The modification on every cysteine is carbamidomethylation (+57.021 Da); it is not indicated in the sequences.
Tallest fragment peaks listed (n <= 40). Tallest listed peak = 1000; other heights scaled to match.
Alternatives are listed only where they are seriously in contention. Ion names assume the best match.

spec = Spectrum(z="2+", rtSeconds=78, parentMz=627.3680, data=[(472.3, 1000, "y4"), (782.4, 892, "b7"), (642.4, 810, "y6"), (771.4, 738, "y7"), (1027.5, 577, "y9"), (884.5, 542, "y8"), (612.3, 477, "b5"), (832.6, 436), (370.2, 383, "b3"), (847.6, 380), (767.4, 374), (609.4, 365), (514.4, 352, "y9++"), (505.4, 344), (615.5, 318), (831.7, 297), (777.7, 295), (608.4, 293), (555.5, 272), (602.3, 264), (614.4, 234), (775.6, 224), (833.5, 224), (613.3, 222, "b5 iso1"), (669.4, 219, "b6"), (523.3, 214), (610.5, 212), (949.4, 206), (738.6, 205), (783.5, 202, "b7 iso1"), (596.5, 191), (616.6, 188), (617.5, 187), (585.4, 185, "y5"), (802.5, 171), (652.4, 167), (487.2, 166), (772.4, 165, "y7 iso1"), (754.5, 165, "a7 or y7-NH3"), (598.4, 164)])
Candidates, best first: {"ILE[+14.0157]IEGLPDLK": 0.90}
Modifications: methylation on E3
Chemical formula: C58H100N12O18
Calculated mass: 1252.7279 Da
Precursor mass error: -5.1 ppm
Bond coverage: 6 of 10
Neutral mass: 1252.721 Da

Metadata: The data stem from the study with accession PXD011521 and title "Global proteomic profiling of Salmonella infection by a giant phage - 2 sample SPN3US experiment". Protein cleavage by trypsin. The spectra were recorded on LTQ Orbitrap Velos. Expect fragment mass errors of up to 0.5 m/z.